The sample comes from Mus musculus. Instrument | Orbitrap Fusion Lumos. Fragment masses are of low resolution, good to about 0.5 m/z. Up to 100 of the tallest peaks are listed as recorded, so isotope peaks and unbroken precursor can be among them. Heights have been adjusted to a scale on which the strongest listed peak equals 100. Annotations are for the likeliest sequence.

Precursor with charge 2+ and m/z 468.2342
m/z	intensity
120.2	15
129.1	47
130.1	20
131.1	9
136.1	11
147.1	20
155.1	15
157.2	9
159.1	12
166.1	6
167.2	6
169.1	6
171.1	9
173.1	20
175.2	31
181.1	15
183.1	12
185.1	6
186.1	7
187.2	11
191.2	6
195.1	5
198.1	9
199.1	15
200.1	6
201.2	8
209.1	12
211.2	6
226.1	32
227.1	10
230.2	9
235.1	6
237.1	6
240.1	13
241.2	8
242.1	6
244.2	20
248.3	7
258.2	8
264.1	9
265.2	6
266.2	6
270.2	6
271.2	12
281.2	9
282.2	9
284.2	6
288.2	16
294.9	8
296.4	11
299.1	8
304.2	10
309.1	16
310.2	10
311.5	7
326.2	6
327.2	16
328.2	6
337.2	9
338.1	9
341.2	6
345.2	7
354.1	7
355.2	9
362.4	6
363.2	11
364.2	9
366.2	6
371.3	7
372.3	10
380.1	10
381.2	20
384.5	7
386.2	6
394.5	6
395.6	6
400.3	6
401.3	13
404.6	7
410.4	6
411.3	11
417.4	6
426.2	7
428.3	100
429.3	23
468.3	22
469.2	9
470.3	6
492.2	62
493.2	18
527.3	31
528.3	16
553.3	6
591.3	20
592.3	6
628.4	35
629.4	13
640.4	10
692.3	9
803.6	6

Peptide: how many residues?
8 residues.

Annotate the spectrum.
175.2 = y1 +R, 288.2 = y2 +L, 492.2 = y4 +GM(+15.99), 591.3 = y5 +V, 296.4 = y5^2, 692.3 = y6 +T, 244.2 = b2 +EN, 345.2 = b3 +T, 157.2 = y1-H2O, 270.2 = y2-H2O, 271.2 = y2-NH3, 226.1 = b2-H2O, 327.2 = b3-H2O, 426.2 = b4-H2O, 493.2 = y4 13C, 592.3 = y5 13C

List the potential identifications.
ENTVGM(+15.99)LR [0.99]

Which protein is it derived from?
Eukaryotic translation initiation factor 4 gamma 3 (Eif4g3, Q80XI3), residues 367 to 374.

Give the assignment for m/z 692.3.
Peak at m/z 692.3, assigned y6: the last 6 residues (TVGMLR), charge 1+.